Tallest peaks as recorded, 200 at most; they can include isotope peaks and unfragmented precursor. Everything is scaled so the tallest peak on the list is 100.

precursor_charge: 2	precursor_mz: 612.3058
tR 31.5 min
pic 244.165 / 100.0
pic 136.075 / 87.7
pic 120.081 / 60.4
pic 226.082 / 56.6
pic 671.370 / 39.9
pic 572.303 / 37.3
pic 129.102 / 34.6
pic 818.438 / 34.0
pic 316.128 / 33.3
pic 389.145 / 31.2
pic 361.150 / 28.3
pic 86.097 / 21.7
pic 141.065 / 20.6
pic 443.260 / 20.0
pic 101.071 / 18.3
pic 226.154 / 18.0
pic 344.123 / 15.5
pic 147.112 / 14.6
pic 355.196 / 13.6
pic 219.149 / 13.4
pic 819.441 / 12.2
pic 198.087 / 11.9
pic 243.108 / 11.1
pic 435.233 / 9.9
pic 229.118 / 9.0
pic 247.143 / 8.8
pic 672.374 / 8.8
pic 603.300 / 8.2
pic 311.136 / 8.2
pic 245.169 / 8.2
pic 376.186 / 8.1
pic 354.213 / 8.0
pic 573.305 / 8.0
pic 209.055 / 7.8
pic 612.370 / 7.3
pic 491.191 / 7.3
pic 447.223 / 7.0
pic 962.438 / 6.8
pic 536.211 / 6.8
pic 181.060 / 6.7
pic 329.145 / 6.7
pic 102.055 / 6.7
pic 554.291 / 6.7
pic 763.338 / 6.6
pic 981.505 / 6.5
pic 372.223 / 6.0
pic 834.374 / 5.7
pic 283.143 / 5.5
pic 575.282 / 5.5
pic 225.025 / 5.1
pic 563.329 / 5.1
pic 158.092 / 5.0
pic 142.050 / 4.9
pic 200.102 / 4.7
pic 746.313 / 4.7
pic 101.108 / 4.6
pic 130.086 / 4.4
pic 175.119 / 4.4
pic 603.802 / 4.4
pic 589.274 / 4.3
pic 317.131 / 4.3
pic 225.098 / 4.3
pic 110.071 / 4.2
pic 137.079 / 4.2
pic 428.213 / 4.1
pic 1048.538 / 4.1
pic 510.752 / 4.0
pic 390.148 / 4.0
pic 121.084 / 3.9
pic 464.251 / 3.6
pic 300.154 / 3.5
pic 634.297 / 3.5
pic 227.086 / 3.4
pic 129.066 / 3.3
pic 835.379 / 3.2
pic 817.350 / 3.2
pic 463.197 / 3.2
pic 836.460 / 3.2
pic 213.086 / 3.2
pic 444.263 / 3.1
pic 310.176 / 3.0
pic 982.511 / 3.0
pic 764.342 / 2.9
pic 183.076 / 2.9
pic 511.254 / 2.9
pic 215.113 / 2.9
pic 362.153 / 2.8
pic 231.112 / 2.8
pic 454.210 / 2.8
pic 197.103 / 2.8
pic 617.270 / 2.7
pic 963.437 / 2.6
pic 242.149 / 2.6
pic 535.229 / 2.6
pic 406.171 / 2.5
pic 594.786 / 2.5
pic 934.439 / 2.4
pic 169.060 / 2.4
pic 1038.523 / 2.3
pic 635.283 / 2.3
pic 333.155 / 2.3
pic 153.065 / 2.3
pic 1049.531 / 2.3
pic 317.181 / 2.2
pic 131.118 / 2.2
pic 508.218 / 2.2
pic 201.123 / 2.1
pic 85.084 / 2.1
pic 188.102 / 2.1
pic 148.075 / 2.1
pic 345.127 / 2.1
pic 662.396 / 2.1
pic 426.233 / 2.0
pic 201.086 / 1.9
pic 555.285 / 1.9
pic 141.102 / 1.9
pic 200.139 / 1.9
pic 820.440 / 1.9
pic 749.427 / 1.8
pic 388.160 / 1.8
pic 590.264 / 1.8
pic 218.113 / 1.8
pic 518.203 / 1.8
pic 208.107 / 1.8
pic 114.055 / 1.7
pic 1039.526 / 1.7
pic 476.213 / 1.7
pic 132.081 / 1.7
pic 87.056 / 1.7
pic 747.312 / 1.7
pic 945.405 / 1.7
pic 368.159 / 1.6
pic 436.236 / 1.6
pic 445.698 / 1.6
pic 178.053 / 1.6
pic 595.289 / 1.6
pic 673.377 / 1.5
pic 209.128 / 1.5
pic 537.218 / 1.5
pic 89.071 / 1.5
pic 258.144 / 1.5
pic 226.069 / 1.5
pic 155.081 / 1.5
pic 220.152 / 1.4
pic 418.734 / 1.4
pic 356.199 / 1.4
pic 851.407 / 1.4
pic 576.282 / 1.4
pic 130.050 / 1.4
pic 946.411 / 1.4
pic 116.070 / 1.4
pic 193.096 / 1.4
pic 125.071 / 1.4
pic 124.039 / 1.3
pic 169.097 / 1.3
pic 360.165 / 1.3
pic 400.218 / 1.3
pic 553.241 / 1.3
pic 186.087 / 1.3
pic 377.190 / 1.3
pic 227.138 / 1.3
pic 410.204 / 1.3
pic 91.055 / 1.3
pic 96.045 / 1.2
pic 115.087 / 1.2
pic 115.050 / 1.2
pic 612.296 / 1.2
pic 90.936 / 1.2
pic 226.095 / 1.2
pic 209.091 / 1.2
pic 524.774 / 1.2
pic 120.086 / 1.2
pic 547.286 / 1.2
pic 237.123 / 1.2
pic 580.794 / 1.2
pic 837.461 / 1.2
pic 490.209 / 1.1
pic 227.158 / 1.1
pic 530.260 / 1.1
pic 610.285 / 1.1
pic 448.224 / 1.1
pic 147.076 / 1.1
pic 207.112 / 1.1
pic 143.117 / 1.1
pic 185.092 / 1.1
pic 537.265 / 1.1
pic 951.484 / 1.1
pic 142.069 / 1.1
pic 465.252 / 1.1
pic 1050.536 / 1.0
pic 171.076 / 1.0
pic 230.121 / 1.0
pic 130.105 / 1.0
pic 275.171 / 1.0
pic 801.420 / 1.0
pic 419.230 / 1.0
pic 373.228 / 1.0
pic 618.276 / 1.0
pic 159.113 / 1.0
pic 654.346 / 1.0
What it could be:
1) [Carbamidomethyl]-QGYFVEAQPK (weak)
Labelled peaks: 147.112: y1; 244.165: y2; 372.223: y3; 443.260: y4; 572.303: y5; 671.370: y6; 818.438: y7; 981.505: y8; 1038.523: y9; 186.087: b1; 243.108: b2; 406.171: b3; 553.241: b4; 129.102: y1-H2O; 130.086: y1-NH3; 226.154: y2-H2O; 227.138: y2-NH3; 354.213: y3-H2O; 355.196: y3-NH3; 426.233: y4-NH3; 554.291: y5-H2O; 654.346: y6-NH3; 801.420: y7-NH3; 225.098: b2-H2O; 226.082: b2-NH3; 388.160: b3-H2O; 389.145: b3-NH3; 535.229: b4-H2O; 536.211: b4-NH3; 634.297: b5-H2O; 635.283: b5-NH3; 763.338: b6-H2O; 834.374: b7-H2O; 962.438: b8-H2O; 158.092: a1; 215.113: a2; 603.300: precursor-H2O(2+); 183.076: int(EA-H2O); 200.102: int(AQ); 201.086: int(EA); 201.123: int(VE-CO); 219.149: int(FV-CO); 229.118: int(VE); 247.143: int(FV); 283.143: int(YF-CO); 300.154: int(VEA); 311.136: int(YF); 329.145: int(EAQ); 368.159: int(GYF); 376.186: int(FVE); 410.204: int(YFV); 428.213: int(VEAQ); 447.223: int(FVEA); 101.071: Q immonium; 101.108: K immonium; 102.055: E immonium; 120.081: F immonium; 136.075: Y immonium; 121.084: F immonium isotope; 130.105: y1-H2O isotope; 137.079: Y immonium isotope; 220.152: int(FV-CO) isotope; 227.086: b2-NH3 isotope; 227.158: y2-H2O isotope; 230.121: int(VE) isotope; 245.169: y2 isotope; 356.199: y3-NH3 isotope; 373.228: y3 isotope; 377.190: int(FVE) isotope; 390.148: b3-NH3 isotope; 444.263: y4 isotope; 448.224: int(FVEA) isotope; 537.218: b4-NH3 isotope; 573.305: y5 isotope; 603.802: precursor-H2O(2+) isotope; 672.374: y6 isotope; 673.377: y6 2nd isotope; 764.342: b6-H2O isotope; 819.441: y7 isotope; 820.440: y7 2nd isotope; 835.379: b7-H2O isotope; 963.437: b8-H2O isotope; 982.511: y8 isotope; 1039.526: y9 isotope

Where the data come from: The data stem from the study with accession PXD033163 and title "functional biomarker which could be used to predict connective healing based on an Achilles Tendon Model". The sample was obtained from Homo sapiens. Experimental condition: material: Achilles tendon biopsy; clinical group: acute Achilles tendon rupture; method: C18 nanoLC, Q Exactive HF, data-dependent HCD. Peptides were produced with trypsin as the protease. Fragmentation by HCD.